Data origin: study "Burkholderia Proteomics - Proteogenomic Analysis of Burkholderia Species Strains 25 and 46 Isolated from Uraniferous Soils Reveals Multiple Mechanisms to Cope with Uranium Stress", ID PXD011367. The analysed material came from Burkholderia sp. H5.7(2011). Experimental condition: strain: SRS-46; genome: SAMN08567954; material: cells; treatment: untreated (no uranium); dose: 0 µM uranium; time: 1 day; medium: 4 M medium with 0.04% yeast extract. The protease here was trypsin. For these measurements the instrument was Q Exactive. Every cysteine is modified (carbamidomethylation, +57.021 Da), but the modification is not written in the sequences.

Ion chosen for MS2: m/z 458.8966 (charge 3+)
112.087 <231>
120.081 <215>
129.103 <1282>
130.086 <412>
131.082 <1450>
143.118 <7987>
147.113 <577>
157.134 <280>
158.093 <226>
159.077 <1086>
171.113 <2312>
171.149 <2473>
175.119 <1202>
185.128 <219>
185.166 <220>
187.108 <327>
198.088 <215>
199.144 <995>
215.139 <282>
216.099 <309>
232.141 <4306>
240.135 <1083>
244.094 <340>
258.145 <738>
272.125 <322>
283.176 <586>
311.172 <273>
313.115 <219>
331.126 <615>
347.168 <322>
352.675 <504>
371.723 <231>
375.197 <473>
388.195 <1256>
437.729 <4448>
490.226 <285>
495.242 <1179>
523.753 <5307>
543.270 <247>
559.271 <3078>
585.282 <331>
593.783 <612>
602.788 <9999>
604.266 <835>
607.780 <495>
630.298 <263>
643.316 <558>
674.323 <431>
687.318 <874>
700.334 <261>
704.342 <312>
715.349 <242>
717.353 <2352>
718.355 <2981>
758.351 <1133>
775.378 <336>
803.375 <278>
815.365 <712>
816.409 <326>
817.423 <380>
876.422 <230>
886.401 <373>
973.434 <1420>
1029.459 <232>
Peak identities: 175.12 (y1 +R), 232.14 (y2 +G), 347.17 (y3 +D), 704.34 (y7), 352.68 (y7^2), 775.38 (y8 +A), 388.20 (y8^2), 437.73 (y9^2 +V), 495.24 (y10^2 +D), 523.75 (y11^2 +G), 559.27 (y12^2 +A), 602.79 (y13^2 +S), 171.11 (b2 +GL), 258.15 (b3 +S), 158.09 (y1-17), 543.27 (y5-17), 630.30 (y6-17), 687.32 (y7-17), 758.35 (y8-17), 593.78 (y13-18^2), 240.14 (b3-18), 311.17 (b4-18), 143.12 (a2), 131.08 (internal-SA-28), 159.08 (internal-SA), 198.09 (internal-SAG-18), 216.10 (internal-SAG), 244.09 (internal-AGD), 272.13 (internal-GDV), 331.13 (internal-SAGD), 112.09 (R-17 immonium)
First choice: GLSAGDVAGSGRDGR
Assignment confidence: very high, 99%
Formula: C53H91N21O22
Monoisotopic mass: 1373.6648 Da
Share of listed intensity explained: 71%
Residues the ladder does not order: G1-L2, G9-R12
Likely interfering peptide: VVLNDAER, charge 2, m/z 458.25; its peaks: 199.14 (b2), 375.20 (y3), 490.23 (y4), 604.27 (y5), 717.35 (y6)